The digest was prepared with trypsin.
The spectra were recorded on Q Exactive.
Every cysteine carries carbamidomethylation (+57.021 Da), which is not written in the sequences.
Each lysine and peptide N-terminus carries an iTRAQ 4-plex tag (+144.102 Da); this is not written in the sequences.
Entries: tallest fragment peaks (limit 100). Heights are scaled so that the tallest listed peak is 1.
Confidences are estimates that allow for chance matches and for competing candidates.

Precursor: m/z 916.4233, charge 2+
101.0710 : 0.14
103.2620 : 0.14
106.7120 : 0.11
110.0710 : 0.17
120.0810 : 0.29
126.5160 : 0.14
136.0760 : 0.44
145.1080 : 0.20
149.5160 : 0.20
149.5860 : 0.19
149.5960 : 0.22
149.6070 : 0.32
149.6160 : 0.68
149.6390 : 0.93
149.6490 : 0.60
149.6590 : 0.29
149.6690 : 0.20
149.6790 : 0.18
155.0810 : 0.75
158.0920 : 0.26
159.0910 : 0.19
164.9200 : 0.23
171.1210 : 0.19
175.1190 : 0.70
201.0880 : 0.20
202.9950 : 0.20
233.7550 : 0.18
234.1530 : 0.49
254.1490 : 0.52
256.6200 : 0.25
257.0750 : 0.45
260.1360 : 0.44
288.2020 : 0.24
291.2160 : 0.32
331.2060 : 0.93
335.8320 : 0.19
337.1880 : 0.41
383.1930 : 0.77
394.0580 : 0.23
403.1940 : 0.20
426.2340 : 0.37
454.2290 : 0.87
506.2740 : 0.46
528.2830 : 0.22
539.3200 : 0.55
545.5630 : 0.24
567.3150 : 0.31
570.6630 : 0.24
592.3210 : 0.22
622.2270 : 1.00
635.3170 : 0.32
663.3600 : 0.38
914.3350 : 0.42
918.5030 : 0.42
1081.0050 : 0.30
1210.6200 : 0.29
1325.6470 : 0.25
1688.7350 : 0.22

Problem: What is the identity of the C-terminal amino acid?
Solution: R, that is, arginine.

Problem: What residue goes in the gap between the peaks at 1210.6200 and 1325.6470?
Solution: A gap of 115.0270 fits aspartate (D), residue mass 115.0269.

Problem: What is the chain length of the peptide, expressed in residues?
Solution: The peptide is 14 residues long.

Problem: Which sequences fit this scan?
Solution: {"DCSDYEALVEMISR": "almost certain, 99%"}

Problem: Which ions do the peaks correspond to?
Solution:
622.2270: b4+
175.1190: y1+
506.2740: y4+
260.1360: b1+
136.0760: imm Y
918.5030: y8+
914.3350: b6+
635.3170: y5+
1210.6200: y10+
158.0920: y1-NH3+
1325.6470: y11+
145.1080: cleaved tag

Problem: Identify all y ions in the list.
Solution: y1, y4, y5, y8, y10 and y11.

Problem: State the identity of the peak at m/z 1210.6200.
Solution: That's y10+ at m/z 1210.6200, in other words the last 10 residues (YEALVEMISR), charge 1+.

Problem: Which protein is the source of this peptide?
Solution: Peptide chain release factor 1-like, mitochondrial (Mtrf1l, Q8BJU9), residues 358 to 371.